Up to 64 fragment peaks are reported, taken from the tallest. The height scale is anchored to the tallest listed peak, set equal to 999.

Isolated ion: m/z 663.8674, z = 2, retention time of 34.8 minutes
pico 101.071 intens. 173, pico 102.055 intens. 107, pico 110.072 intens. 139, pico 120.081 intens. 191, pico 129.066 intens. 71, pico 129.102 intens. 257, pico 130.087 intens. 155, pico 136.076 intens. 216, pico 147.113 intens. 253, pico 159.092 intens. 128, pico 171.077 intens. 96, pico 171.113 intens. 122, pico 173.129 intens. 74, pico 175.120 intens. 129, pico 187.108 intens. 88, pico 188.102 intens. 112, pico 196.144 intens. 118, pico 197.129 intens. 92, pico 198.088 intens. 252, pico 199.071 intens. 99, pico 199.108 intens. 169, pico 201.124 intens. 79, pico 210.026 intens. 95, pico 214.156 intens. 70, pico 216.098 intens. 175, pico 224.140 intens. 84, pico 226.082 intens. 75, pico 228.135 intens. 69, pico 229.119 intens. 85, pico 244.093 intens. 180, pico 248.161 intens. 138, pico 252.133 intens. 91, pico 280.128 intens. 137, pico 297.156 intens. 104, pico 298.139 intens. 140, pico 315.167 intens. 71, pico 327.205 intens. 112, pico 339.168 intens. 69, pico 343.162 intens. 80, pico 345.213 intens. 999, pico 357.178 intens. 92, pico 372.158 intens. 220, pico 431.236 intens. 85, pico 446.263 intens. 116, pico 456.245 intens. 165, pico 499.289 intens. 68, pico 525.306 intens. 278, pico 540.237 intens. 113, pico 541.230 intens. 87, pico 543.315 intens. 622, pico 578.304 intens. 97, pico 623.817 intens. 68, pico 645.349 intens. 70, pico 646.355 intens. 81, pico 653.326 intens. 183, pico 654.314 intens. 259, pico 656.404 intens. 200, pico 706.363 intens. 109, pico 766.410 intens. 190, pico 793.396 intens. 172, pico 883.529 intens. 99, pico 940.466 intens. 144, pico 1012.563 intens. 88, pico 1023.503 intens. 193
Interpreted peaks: 101.07 a1, 102.06 immonium E, 129.10 y1-H2O, 130.09 y1-NH3, 147.11 y1, 171.11 int PT-CO, 187.11 int SV, 188.10 a2, 198.09 b2-H2O, 199.07 b2-NH3, 199.11 int PT, 201.12 int VE-CO, 216.10 b2, 226.08 int EN-H2O, 228.14 int NL, 229.12 int VE, 244.09 int EN, 248.16 y2, 297.16 b3-H2O, 298.14 b3-NH3, 315.17 b3, 327.21 y3-H2O, 339.17 int ENL-H2O, 343.16 int VEN, 345.21 y3, 357.18 int ENL, 446.26 y4, 456.25 int VENL, 525.31 y5-H2O, 540.24 b5-H2O, 541.23 b5-NH3, 543.32 y5, 653.33 b6-H2O, 654.31 b6-NH3, 656.40 y6, 766.41 b7-H2O, 883.53 y8, 1012.56 y9
Likeliest peptide: QSVENLLPTPTK
Conf.: very high
Mods: none | Mass error: +0.9 ppm | Matched intensity: 69% | Observed mass: 1325.720 Da

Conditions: Organism(s): Homo sapiens. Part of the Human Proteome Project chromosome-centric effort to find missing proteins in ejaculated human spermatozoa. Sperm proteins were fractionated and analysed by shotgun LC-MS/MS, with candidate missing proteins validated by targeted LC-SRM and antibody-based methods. Sample conditions: material: ejaculated spermatozoa. enzyme=trypsin. These are HCD spectra.